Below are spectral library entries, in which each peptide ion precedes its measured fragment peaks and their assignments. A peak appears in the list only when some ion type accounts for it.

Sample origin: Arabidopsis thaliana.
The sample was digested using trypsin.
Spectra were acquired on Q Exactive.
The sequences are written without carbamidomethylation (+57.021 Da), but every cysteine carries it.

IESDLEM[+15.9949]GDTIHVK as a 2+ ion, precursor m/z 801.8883
1296.641|21 <y(12)-CH4SO>; 1045.493|23 <y(9)>; 916.458|26 <y(8)>; 852.462|24 <y(8)-CH4SO>
769.420|54 <y(7)>; 597.372|32 <y(5)>; 445.192|25 <b(4)>; 427.184|19 <b(4)-H2O>
383.239|60 <y(3)>; 332.107|24 <internal ESD>; 330.167|10 <b(3)>; 316.151|2 <internal SDL>
314.097|10 <internal ESD-H2O>; 246.181|21 <y(2)>; 243.134|88 <b(2)>; 237.134|38 <internal HV>
215.139|100 <a(2)>; 209.140|15 <internal HV-CO>; 147.112|36 <y(1)>; 130.086|24 <y(1)-NH3>
129.102|65 <y(1)-H2O>
P(correct): 0.99

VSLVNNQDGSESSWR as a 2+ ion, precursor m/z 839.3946
1378.592|22 <y(12)>; 1279.527|80 <y(11)>; 1262.496|12 <y(11)-NH3>; 1165.481|41 <y(10)>
1051.446|12 <y(9)>; 923.390|58 <y(8)>; 808.358|100 <y(7)>; 664.308|8 <y(5)>
535.261|36 <y(4)>; 361.194|7 <y(2)>; 300.192|21 <b(3)>; 282.181|68 <b(3)-H2O>
201.123|3 <internal SL>; 187.108|18 <b(2)>; 175.118|20 <y(1)>
P(correct): 0.99

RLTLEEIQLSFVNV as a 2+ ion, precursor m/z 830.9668
1429.785|2 <b(12)>; 1401.811|28 <a(12)>; 1331.750|23 <b(11) isotope>; 1330.738|19 <b(11)>
1302.748|29 <a(11)>; 1183.678|20 <b(10)>; 1165.656|38 <b(10)-H2O>; 1155.673|5 <a(10)>
1096.631|12 <b(9)>; 1068.646|25 <a(9)>; 983.553|47 <b(8)>; 955.559|7 <a(8)>
855.496|51 <b(7)>; 742.409|100 <b(6)>; 613.367|18 <b(5)>; 428.254|19 <b(7)++>
242.149|10 <internal IQ>; 235.108|6 <internal SF>; 232.128|23 <y(2)>; 215.138|3 <internal LT>
215.103|26 <y(2)-NH3>; 214.118|10 <y(2)-H2O>; 207.113|10 <internal SF-CO>; 201.123|15 <internal LS>
173.128|3 <internal LS-CO>; 120.081|80 <imm. F>
P(correct): 0.99

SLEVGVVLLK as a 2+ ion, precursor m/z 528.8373
856.549|5 <y(8)>; 727.503|6 <y(7)>; 628.438|12 <y(6)>; 472.346|6 <y(4)>
385.206|3 <internal EVGV>; 373.281|8 <y(3)>; 369.251|8 <internal GVVL>; 330.164|5 <b(3)>
260.196|10 <y(2)>; 256.165|16 <internal VGV>; 243.133|2 <internal LE>; 227.175|2 <internal LL>
215.138|4 <internal LE-CO>; 213.159|15 <internal VL>; 201.123|38 <b(2)>; 199.181|7 <internal LL-CO>
185.164|16 <internal VL-CO>; 183.113|6 <b(2)-H2O>; 173.128|100 <a(2)>; 147.113|12 <y(1)>
130.086|9 <y(1)-NH3>; 129.102|23 <y(1)-H2O>; 102.055|8 <imm. E>; 86.097|90 <imm. L/I>
84.081|18 <imm. K-NH3>; 84.045|7 <imm. E-H2O>
P(correct): 0.99